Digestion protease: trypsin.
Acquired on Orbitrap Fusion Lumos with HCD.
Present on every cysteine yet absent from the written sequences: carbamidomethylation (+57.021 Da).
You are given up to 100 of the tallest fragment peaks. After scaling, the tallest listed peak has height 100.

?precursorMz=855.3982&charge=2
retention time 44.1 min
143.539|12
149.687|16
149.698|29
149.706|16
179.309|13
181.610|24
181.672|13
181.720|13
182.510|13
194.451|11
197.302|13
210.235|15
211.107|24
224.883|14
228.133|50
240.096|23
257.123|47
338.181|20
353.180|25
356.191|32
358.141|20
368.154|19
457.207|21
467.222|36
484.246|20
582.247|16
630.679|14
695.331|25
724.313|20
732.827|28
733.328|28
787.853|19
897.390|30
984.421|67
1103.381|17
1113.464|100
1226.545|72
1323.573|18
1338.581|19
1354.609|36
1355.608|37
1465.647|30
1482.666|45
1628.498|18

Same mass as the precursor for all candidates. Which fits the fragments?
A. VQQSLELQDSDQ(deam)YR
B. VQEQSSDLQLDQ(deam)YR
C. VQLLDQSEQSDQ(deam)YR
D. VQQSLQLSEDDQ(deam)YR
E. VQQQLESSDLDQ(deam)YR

E (VQQQLESSDLDQ(deam)YR).

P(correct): 0.98
Labelled peaks: 211.107 -> b2-NH3, 228.133 -> b2, 257.123 -> int QQ, 338.181 -> y2, 356.191 -> b3, 467.222 -> y3, 484.246 -> b4, 582.247 -> y4, 695.331 -> y5, 732.827 -> y12-H2O 2+, 733.328 -> y12-NH3 2+, 897.390 -> y7, 984.421 -> y8, 1113.464 -> y9, 1226.545 -> y10, 1354.609 -> y11, 1355.608 -> y11 13C, 1465.647 -> y12-NH3, 1482.666 -> y12